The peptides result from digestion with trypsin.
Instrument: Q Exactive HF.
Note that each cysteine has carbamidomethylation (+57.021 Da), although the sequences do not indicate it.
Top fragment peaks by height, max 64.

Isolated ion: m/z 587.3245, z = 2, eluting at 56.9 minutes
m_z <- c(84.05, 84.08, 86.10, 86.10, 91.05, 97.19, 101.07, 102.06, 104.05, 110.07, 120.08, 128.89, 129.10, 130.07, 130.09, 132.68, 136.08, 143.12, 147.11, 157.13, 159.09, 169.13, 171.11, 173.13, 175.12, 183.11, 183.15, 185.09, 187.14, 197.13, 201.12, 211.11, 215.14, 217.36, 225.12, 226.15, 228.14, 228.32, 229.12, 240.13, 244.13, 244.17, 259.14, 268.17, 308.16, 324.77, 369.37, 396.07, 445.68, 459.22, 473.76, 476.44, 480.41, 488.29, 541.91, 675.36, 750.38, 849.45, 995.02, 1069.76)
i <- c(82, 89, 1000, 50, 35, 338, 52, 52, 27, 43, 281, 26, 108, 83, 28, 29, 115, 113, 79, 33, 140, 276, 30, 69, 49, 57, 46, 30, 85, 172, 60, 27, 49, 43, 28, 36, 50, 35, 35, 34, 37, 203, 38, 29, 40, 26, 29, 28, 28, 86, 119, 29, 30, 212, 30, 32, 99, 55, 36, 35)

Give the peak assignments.
84.05,Q-NH3 immonium
84.08,K-NH3 immonium
101.07,a1
120.08,F immonium
129.10,y1-H2O
130.09,y1-NH3
147.11,y1
211.11,b2-NH3
226.15,y2-H2O
228.14,b2
244.17,y2
308.16,b3-NH3
459.22,int PVFD
473.76,y8++
488.29,y4
750.38,y6
849.45,y7

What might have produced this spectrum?
QVPVFDPFPK
Certainty: confident